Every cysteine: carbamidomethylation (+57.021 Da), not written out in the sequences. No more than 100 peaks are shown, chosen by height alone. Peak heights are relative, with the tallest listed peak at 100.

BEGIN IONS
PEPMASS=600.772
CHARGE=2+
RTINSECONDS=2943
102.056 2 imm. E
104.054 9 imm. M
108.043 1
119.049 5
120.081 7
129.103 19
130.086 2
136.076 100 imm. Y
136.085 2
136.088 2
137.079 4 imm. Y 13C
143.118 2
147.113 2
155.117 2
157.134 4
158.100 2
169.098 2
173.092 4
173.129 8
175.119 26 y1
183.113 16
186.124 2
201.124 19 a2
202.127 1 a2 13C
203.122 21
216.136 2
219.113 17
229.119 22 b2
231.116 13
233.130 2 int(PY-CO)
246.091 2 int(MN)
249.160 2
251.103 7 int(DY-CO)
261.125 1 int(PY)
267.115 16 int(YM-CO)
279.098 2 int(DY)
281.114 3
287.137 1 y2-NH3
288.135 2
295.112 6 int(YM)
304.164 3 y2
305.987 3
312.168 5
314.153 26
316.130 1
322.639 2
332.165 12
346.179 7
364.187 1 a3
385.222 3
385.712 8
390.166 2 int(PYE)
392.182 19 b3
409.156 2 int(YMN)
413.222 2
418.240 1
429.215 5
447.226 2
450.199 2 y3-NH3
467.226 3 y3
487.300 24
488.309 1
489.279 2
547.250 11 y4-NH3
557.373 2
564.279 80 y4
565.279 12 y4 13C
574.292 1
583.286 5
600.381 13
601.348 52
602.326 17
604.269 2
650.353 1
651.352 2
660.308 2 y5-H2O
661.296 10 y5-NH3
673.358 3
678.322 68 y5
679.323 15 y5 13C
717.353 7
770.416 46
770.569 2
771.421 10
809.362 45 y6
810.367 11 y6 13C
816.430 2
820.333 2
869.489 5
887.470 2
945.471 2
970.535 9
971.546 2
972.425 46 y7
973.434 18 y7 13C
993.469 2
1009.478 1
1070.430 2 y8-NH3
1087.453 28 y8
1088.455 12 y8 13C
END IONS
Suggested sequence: LDYMNPYER
Estimated confidence: 99%
Next best: n/a
Intensity explained: 58%
Stretches of unproven order: none

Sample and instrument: The biological material was derived from Clostridioides difficile 630. The sample: strain: 630; material: spores; extract: total spore proteins, urea 8 M. Proteolytic enzyme: trypsin. Instrument: Q Exactive HF; fragmentation: HCD.